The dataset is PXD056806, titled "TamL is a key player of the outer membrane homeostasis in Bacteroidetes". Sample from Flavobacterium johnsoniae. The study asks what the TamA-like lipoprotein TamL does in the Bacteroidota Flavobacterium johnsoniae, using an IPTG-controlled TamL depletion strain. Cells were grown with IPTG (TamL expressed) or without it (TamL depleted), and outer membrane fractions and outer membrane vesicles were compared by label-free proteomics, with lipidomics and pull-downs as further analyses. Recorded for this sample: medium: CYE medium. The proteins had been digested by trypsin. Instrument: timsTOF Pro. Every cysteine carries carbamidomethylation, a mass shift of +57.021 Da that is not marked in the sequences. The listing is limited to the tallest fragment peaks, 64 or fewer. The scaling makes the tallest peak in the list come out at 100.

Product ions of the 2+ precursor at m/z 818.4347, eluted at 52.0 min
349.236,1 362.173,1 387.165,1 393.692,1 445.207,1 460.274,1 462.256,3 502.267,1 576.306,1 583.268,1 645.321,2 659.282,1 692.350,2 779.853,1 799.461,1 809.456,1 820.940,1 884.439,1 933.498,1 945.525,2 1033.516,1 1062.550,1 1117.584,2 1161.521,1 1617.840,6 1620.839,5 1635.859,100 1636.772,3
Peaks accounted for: y4 462.256 | y8 945.525 | b11++ 645.321 | y7-H2O 799.461 | b4-NH3 502.267 | prec 1635.859
First choice: KLYNGDQELIDISK [probable]
Elemental formula: C72H118N18O25 | Calculated mass: 1634.8516 Da | Error: +2.0 ppm | Bonds covered: 3 of 13 | Order not shown by the fragments: K1-D6, Q7-I10, I12-K14